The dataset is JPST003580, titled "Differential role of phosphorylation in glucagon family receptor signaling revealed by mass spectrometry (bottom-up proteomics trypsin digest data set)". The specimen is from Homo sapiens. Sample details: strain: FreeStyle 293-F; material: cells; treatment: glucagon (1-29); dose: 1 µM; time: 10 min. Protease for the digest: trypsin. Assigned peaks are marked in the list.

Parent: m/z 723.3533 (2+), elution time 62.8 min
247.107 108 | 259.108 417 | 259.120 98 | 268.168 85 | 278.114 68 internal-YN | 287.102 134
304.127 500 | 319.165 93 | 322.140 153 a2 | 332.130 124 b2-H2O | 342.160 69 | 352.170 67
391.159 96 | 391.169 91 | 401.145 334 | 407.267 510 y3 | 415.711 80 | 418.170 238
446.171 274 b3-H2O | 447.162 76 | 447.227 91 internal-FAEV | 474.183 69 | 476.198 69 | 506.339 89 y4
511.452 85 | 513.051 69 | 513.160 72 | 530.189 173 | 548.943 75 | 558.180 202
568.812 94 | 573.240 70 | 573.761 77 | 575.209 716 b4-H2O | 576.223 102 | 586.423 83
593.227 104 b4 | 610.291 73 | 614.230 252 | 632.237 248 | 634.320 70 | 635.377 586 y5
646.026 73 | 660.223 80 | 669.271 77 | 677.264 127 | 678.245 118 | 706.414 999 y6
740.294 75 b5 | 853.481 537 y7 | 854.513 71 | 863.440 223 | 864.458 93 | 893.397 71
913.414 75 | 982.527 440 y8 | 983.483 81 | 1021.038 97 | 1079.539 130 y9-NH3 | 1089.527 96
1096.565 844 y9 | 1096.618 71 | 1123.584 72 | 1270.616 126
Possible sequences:
1. E[+57.0215]YNEFAEVFLK, 30%
2. [+57.0215]-EYNEFAEVFLK, 20%
The site of the modification is ambiguous.
Neutral mass: 1444.692 Da